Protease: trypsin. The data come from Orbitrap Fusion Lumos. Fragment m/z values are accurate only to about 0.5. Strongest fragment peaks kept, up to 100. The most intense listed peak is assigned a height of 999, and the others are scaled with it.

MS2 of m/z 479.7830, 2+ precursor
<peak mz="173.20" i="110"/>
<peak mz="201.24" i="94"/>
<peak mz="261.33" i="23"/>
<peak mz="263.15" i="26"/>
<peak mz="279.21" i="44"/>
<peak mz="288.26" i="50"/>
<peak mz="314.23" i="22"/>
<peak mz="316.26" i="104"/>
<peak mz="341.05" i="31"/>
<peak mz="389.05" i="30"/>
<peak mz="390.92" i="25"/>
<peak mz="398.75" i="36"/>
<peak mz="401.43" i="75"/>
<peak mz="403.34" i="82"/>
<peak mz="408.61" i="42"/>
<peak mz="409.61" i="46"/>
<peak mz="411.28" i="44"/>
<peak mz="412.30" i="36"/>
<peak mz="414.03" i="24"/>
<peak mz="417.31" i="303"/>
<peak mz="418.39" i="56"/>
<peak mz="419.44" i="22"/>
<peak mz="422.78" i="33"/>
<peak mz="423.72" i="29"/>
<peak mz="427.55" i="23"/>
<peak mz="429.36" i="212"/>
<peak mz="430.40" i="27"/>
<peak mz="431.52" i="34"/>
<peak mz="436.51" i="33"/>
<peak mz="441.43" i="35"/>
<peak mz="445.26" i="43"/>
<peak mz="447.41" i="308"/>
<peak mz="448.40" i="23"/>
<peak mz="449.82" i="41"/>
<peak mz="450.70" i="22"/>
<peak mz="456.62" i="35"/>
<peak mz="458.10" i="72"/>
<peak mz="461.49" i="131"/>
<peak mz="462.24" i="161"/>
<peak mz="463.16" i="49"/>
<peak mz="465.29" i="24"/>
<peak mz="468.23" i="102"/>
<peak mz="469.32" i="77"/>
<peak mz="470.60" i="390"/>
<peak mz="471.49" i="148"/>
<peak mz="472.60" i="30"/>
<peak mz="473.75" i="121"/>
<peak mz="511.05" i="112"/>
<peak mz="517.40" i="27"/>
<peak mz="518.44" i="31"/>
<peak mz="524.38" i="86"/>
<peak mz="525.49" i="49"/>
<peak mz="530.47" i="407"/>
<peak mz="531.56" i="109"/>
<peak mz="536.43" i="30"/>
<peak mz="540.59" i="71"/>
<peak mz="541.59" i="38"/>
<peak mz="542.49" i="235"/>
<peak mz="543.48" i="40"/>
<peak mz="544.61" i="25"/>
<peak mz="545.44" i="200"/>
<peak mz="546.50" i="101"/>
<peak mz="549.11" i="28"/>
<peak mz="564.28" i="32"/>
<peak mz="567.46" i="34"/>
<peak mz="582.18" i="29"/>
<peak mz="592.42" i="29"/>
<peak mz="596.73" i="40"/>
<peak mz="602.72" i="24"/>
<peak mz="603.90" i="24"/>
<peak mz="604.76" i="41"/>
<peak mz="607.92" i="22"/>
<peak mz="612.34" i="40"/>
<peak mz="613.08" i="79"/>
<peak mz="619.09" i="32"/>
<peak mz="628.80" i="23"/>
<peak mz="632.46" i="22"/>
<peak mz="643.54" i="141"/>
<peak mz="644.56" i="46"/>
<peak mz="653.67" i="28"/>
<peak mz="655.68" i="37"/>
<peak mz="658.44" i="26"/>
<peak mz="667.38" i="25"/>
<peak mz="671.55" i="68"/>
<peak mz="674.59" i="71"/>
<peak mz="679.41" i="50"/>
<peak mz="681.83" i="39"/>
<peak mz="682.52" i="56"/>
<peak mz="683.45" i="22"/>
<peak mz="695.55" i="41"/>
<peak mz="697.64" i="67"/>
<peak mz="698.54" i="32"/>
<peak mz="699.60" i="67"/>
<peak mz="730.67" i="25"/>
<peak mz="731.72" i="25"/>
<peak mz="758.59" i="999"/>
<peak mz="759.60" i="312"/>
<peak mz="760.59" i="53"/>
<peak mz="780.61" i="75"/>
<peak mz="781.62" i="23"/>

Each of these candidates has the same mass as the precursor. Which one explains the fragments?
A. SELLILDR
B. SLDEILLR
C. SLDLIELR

Best fit: C
How many b and y ions match? 2 for A, 9 for B and 11 for C.

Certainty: firm
Peak annotations: 758.59 y(6), 530.47 y(4), 470.60 precursor-18(2+), 759.60 y(6) iso1, 417.31 y(3), 542.49 b(5), 429.36 b(4), 643.54 y(5), 173.20 a(2), 531.56 y(4) iso1, 316.26 b(3), 201.24 b(2), 524.38 b(5)-18, 671.55 b(6), 418.39 y(3) iso1, 644.56 y(5) iso1, 543.48 b(5) iso1, 430.40 b(4) iso1